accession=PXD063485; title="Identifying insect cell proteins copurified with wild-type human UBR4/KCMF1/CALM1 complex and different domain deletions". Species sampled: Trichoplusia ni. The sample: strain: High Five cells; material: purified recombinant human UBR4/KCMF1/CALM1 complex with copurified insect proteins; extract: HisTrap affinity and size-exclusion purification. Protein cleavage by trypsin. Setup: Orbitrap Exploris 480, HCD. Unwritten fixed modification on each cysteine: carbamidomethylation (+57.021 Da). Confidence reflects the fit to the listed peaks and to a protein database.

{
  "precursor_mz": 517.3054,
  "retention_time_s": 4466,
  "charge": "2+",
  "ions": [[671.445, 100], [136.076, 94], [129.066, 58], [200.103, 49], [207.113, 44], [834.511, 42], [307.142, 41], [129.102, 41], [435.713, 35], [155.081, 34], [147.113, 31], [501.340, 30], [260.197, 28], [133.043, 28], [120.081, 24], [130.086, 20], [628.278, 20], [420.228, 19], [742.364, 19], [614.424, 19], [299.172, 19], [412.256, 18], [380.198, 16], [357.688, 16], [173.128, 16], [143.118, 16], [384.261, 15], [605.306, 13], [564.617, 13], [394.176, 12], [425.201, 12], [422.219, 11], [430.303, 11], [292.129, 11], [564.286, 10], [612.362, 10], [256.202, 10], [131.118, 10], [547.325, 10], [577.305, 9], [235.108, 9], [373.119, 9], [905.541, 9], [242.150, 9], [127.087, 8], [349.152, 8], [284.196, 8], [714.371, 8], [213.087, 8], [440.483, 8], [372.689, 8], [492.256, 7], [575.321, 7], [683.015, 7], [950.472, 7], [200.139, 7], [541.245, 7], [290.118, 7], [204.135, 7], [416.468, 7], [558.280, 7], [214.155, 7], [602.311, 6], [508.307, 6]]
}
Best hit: GAAYGIAGIIK
Estimated confidence: very strong
PTMs: none
Molecular formula: C48H80N12O13
Share of listed intensity explained: 52%
Cleavages seen: 8 of 10
From protein: EIF-2-alpha kinase activator GCN1 (LOC113504678, A0A7E5WRW0)
Position in protein: 1460-1470
Organism: Trichoplusia ni
Precursor neutral mass: 1032.596 Da
Residues the ladder does not order: G1-A2, G8-I9
Assignments:
- b2, 129.07
- y1-18, 129.10
- y1-17, 130.09
- immonium Y, 136.08
- y1, 147.11
- b3, 200.10
- int AY-28, 207.11
- int AY, 235.11
- int GIA, 242.15
- y2, 260.20
- int GII, 284.20
- int AYG, 292.13
- int GIAG, 299.17
- y4, 430.30
- y5, 501.34
- y6, 614.42
- y7, 671.45
- y8, 834.51
- y9, 905.54